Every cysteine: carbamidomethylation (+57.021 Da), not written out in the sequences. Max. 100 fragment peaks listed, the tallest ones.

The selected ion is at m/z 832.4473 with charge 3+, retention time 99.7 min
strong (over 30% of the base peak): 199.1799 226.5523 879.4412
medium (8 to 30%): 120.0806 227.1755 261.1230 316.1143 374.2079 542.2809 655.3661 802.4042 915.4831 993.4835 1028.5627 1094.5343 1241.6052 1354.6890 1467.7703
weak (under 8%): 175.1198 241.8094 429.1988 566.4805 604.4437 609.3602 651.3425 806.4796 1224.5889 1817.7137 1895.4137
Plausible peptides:
* ILAEDLPYIILFTNPMIEAYR (confidence 0.99)
Monoisotopic mass: 2494.3182 Da
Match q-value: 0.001
Source protein: ABC transporter substrate-binding protein (NA23_07355, A0AAI8CMD8)
Species: Fervidobacterium islandicum
Observed mass: 2494.320 Da
Residues the ladder does not order: A3-D5, P7-Y8, P15-M16, I17-Y20
Fragment ions: 879.4412 [y7]; 199.1799 [a2]; 1241.6052 [y10]; 915.4831 [b8]; 1094.5343 [y9]; 120.0806 [immonium F]; 993.4835 [y8]; 227.1755 [b2]; 1028.5627 [b9]; 1354.6890 [y11]; 261.1230 [y4-NH3++]; 374.2079 [int. LPY]; 655.3661 [b6]; 542.2809 [b5]; 316.1143 [int. AED]; 1467.7703 [y12]; 175.1198 [y1]; 429.1988 [int. LAED]; 651.3425 [y5]; 1224.5889 [y10-NH3]

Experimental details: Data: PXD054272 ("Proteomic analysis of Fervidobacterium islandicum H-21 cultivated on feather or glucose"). The analysed material came from Fervidobacterium islandicum. Sample details: strain: H-21; genome: CP126499. The digesting enzyme was trypsin. Spectra were acquired on Orbitrap Exploris 480.